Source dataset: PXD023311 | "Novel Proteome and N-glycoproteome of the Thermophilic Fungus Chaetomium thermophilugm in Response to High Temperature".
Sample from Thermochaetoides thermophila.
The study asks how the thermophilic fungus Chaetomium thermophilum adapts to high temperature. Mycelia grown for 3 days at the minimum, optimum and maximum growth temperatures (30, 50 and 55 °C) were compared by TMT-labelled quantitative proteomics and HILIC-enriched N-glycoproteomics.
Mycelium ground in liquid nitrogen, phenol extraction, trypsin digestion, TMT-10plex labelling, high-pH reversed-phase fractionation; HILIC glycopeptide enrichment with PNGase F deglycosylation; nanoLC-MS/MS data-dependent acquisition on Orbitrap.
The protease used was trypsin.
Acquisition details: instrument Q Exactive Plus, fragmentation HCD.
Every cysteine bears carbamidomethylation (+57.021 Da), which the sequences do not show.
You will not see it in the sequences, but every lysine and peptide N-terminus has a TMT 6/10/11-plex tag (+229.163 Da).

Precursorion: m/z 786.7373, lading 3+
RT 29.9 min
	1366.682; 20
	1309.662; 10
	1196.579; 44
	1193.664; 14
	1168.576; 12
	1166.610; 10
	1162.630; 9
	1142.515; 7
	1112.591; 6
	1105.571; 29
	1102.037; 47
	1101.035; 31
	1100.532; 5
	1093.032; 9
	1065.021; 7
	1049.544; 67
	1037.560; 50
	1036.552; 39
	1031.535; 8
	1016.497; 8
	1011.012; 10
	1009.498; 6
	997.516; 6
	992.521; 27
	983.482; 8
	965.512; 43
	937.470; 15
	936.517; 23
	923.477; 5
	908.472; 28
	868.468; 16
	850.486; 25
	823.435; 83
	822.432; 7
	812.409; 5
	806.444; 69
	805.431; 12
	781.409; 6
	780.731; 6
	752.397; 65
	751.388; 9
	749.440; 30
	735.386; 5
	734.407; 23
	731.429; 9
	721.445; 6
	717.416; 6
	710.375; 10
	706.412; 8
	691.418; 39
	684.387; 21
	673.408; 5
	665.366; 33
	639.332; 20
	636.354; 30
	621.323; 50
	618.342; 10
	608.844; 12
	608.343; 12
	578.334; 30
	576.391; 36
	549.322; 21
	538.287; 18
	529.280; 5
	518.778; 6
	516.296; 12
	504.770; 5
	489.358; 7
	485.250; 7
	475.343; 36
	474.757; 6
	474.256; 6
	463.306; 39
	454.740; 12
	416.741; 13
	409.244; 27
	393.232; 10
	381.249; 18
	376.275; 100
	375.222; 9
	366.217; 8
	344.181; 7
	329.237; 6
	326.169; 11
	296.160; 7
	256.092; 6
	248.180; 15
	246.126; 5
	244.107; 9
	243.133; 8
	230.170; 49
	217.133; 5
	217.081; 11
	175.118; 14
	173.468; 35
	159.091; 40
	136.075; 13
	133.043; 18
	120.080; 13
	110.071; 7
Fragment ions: 376.275 = y1+ +K; 475.343 = y2+ +V; 576.391 = y3+ +T; 691.418 = y4+ +D; 806.444 = y5+ +D; 992.521 = y6+ +W; 1049.544 = y7+ +G; 1162.630 = y8+ +I; 393.232 = b1+ +Y; 549.322 = b3+ +GV; 636.354 = b4+ +S; 749.440 = b5+ +I; 850.486 = b6+ +T; 965.512 = b7+ +D; 1036.552 = b8+ +A; 1196.579 = b9+ +C; 1309.662 = b10+ +I; 1366.682 = b11+ +G; 673.408 = y4-H2O+; 1031.535 = y7-H2O+; 618.342 = b4-H2O+; 731.429 = b5-H2O+; 721.445 = a5+; 780.731 = prec-H2O+++; 133.043 = Imm-C(cam); 136.075 = Imm-Y; 159.091 = Imm-W; 230.170 = whole tag; 1037.560 = b8+ iso1
Top hit: YGVSITDACIGWDDTVK (confidence 99%)
Elemental formula: C99[13C]8H166N22[15N]2O33S
Theoretical neutral mass: 2357.1979 Da
Matched intensity: 45%
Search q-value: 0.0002
Taxon: Chaetomium thermophilum